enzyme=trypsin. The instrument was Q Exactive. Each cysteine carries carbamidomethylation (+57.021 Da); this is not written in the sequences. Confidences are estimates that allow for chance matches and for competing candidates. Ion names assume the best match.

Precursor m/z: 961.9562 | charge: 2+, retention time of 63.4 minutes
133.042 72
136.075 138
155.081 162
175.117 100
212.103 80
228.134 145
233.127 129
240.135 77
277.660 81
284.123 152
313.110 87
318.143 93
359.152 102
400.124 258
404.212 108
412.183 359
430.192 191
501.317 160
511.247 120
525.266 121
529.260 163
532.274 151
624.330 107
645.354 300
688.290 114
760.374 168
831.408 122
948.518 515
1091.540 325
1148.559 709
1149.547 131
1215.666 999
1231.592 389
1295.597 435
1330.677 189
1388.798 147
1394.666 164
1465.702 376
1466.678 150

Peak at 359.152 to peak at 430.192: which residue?
A residue mass of 71.037, that of alanine (A), matches the observed gap of 71.040.

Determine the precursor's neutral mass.
The m/z less the proton mass (1.00728), all multiplied by 2, is 1921.898 Da.

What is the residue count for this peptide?
Residues: 19.

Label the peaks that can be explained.
404.21 -> y4; 532.27 -> y5 +Q; 645.35 -> y6 +L; 760.37 -> y7 +D; 831.41 -> y8 +A; 1091.54 -> y10 +PY; 1148.56 -> y11 +G; 1295.60 -> y12 +M[Oxidation]; 1394.67 -> y13 +V; 359.15 -> b4; 430.19 -> b5 +A; 529.26 -> b6 +V; 1231.59 -> y12-CH4SO; 284.12 -> b3-H2O; 412.18 -> b5-H2O; 511.25 -> b6-H2O; 155.08 -> internal-GP; 228.13 -> internal-VGA; 318.14 -> internal-GPY; 136.08 -> Imm-Y

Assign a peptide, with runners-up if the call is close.
DSVGAVVM[Oxidation]GPYADLQEGAK 0.90

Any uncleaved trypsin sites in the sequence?
Count: 0.

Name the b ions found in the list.
b4, b5 and b6.

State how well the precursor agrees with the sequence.
The m/z calculates to 961.9618, so the error is -5.9 ppm.

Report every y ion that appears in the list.
y4, y5, y6, y7, y8, y10, y11, y12 and y13.